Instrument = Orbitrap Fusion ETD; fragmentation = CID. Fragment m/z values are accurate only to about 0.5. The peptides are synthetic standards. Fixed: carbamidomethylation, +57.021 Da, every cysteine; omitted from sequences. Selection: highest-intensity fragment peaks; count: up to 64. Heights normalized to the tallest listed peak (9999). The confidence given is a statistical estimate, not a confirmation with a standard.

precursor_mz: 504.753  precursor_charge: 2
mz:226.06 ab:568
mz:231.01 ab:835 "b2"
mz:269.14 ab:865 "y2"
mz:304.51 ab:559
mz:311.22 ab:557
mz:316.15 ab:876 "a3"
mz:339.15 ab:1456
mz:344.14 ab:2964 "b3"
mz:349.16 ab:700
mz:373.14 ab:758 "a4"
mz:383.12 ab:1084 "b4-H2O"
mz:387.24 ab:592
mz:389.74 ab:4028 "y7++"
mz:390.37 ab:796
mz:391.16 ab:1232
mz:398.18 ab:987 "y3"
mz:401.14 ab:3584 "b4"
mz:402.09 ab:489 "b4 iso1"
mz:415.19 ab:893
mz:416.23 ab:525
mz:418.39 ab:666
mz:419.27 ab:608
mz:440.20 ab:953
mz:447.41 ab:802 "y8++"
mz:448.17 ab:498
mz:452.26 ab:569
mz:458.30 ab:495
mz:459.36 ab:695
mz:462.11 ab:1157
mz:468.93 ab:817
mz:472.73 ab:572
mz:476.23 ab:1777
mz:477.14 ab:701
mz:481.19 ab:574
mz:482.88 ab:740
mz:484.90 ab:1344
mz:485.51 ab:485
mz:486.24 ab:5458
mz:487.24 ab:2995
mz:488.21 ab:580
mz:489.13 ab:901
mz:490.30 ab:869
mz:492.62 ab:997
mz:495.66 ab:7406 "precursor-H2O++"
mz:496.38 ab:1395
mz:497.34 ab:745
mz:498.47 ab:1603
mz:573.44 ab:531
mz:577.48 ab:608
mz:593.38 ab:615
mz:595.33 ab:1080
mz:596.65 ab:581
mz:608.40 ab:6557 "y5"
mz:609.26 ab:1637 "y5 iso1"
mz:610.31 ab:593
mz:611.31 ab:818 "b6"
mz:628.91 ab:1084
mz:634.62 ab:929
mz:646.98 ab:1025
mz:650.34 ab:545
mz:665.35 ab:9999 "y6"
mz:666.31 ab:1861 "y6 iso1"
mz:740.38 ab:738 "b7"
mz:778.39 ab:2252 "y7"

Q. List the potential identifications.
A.
#1 DDLGPLELH | 99%

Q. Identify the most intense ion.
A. The ion at m/z 665.35 is y6, corresponding to the last 6 residues (GPLELH), charge 1+.

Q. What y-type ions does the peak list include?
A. y2, y3, y5, y6, y7 and y8.

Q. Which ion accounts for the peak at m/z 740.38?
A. m/z 740.38: b7, the first 7 residues (DDLGPLE), charge 1+.